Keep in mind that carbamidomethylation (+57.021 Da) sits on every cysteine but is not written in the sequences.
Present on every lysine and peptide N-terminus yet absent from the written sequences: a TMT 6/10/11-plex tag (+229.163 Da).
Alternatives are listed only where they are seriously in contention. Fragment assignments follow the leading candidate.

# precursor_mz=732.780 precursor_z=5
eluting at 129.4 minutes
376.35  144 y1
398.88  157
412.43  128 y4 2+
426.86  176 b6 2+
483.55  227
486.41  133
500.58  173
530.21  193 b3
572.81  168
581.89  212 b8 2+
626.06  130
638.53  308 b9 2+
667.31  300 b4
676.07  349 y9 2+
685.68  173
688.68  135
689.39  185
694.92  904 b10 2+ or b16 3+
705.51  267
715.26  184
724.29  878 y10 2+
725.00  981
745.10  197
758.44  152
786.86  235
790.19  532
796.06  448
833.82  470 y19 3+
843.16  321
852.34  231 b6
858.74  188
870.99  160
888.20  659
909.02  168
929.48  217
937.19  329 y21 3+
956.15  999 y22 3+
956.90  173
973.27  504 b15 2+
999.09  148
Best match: ANDHQGFYLLNSIIEHMPPESVDQYRK (firm)
Matched intensity: 48%
Cleavages seen: 11 of 26
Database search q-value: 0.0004
Protein match: Exportin-2 (CSE1L, P55060)
Protein positions: 742-768
Species: Homo sapiens
Measured neutral mass: 3658.864 Da
Residues the ladder does not order: A1-D3, F7-Y8, L10-E15, H16-M17, P19-D23, Q24-R26

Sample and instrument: Taxonomy: Homo sapiens. Conditions of this sample: fraction: 17. The peptides result from digestion with trypsin. Spectra were recorded on Orbitrap Fusion Lumos using CID fragmentation. Expect fragment mass errors of up to 0.5 m/z.